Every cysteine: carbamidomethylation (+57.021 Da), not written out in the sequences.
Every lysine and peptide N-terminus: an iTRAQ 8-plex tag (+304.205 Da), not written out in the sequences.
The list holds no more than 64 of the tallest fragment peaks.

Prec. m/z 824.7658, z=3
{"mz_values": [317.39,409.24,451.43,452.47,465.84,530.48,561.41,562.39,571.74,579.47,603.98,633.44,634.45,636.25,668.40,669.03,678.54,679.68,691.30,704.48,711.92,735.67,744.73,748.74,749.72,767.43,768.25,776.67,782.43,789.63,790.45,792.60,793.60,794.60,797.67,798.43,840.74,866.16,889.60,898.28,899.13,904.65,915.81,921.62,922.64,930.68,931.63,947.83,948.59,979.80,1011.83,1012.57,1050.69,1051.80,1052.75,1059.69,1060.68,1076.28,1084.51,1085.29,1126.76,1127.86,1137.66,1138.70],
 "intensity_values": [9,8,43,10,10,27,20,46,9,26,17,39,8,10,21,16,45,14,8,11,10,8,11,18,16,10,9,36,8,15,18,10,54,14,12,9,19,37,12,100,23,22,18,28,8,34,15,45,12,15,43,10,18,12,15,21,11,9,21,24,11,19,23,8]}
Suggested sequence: RGDALIEM[Oxidation]ESEQDVQK, confident
Modified residues: oxidation on M8
Monoisotopic mass: 2471.2787 Da
Precursor mass error: -1.3 ppm
Cleavages seen: 12 of 15
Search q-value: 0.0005
Precursor neutral mass: 2471.276 Da
What each peak is: y1+ +K 451.43, y2+ +Q 579.47, y3+ +V 678.54, y4+ +D 793.60, y5+ +Q 921.62, y6+ +E 1050.69, y7+ +S 1137.66, b3+ +RGD 633.44, b3++ 317.39, b4+ +A 704.48, b6+ +LI 930.68, b6++ 465.84, b7+ +E 1059.69, b7++ 530.48, b8++ +M[Oxidation] 603.98, b9++ +E 668.40, b10++ +S 711.92, b11++ +E 776.67, b12++ +Q 840.74, b13++ +D 898.28, b14++ +V 947.83, b15++ +Q 1011.83, y2-H2O+ 561.41, y1+ 13C 452.47, b3+ 13C 634.45, y3+ 13C 679.68, y4+ 13C 794.60, y5+ 13C 922.64, b6+ 13C 931.63, y6+ 13C 1051.80, b7+ 13C 1060.68, y7+ 13C 1138.70

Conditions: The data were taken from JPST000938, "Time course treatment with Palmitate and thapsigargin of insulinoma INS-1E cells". The sample derives from Rattus rattus. Sample conditions: material: INS-1E insulinoma cells; strain: INS-1E. Peptides were produced with trypsin as the protease. Instrument and fragmentation method: LTQ Orbitrap Velos, CID. MS2 resolution: low (0.5 m/z tolerance).